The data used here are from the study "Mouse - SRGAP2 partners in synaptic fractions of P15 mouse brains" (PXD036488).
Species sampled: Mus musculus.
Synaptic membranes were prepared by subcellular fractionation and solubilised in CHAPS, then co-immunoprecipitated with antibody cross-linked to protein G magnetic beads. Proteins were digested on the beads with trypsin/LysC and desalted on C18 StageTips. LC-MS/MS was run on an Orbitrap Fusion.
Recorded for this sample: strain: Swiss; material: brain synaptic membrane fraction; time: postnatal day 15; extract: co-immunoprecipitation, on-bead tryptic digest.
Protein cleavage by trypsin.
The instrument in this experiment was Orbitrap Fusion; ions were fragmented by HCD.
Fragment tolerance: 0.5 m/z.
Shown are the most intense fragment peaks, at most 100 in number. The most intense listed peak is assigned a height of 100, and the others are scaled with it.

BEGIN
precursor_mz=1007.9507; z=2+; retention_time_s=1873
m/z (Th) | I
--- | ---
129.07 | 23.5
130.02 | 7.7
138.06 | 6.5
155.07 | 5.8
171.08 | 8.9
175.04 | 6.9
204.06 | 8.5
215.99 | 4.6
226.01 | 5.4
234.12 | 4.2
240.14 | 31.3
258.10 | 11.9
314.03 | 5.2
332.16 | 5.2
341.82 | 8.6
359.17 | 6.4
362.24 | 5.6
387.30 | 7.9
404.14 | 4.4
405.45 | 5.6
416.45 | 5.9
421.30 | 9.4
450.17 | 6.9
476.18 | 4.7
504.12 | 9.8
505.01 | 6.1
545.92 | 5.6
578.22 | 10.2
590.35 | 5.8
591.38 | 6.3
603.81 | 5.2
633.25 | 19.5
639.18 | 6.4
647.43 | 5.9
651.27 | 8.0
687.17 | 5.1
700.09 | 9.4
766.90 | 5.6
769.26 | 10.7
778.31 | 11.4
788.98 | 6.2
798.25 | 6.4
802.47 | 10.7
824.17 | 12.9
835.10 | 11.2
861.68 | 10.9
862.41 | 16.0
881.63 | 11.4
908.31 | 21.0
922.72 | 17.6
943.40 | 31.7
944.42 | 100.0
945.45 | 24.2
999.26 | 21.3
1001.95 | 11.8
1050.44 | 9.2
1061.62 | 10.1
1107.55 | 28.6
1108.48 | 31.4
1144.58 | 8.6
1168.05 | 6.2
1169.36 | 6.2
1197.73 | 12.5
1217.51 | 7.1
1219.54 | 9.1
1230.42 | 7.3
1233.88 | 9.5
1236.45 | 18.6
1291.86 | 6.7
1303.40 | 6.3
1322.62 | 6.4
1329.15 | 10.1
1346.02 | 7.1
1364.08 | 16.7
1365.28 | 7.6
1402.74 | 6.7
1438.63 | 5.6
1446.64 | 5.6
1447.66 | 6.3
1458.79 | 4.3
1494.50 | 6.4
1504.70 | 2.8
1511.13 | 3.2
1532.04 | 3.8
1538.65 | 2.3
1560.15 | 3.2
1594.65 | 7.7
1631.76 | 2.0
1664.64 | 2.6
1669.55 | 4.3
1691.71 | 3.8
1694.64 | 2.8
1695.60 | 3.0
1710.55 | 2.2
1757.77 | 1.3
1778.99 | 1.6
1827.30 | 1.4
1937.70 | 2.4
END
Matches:
  [+42.0106]-SQYTEKEPSVMDQESSK [99%]
Formula: C83H131N21O35S | Calculated mass: 2013.8837 Da | Mass error: +1.6 ppm | Cleavages seen: 12 of 16 | From protein: E3 ubiquitin-protein ligase Praja-2 (Pja2, Q80U04) | Order not fixed by the main ion series: T4-E5, P8-V10, S16-K17
Matched peaks: 129.07 [y1-H2O] | 215.99 [y2-H2O] | 234.12 [y2] | 240.14 [b2-H2O] | 258.10 [b2] | 404.14 [b3-NH3] | 421.30 [b3] | 450.17 [y4] | 504.12 [b4-H2O] | 578.22 [y5] | 633.25 [b5-H2O] | 651.27 [b5] | 824.17 [y7] | 908.31 [b7] | 943.40 [y16(2+)] | 1107.55 [y10] | 1219.54 [y11-NH3] | 1236.45 [y11] | 1322.62 [b11] | 1594.65 [y14] | 1694.64 [b14] | 1695.60 [b14+i] | 1757.77 [y15]